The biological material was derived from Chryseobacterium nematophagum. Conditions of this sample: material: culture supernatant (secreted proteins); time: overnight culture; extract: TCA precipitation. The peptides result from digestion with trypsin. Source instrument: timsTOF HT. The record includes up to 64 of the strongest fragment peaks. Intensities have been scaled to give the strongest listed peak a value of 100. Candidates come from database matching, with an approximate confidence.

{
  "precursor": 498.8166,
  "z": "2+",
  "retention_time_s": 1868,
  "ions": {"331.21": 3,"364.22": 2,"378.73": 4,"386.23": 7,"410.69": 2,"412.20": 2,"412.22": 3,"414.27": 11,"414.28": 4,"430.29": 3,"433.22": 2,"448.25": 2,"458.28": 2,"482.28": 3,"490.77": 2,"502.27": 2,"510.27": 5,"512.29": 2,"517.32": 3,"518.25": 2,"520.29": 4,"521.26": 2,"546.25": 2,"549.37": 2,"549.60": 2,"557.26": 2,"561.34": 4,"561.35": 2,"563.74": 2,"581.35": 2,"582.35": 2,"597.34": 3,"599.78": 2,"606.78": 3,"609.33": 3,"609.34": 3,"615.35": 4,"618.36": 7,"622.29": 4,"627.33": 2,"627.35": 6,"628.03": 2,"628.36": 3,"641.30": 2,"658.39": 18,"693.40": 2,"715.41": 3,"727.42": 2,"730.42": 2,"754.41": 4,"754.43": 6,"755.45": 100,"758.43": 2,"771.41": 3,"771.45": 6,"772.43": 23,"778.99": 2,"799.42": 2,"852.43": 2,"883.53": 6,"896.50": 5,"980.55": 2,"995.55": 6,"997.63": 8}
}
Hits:
1. LKPPFPAVK (confidence 98%)
Mods: none
Chemical formula: C50H81N11O10
Theoretical neutral mass: 995.6168 Da
Intensity explained: 44%
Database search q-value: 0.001
Source protein: NADH-quinone oxidoreductase subunit F (nuoF, A0A3M7TES4)
Position in protein: 189-197
Organism: Chryseobacterium nematophagum
Ion assignments: y4 at 414.27, y5 at 561.34, y6 at 658.39, y7 at 755.45, y8 at 883.53, internal PPFPA at 510.27, internal PFPAV at 512.29, internal PPFPAV at 609.34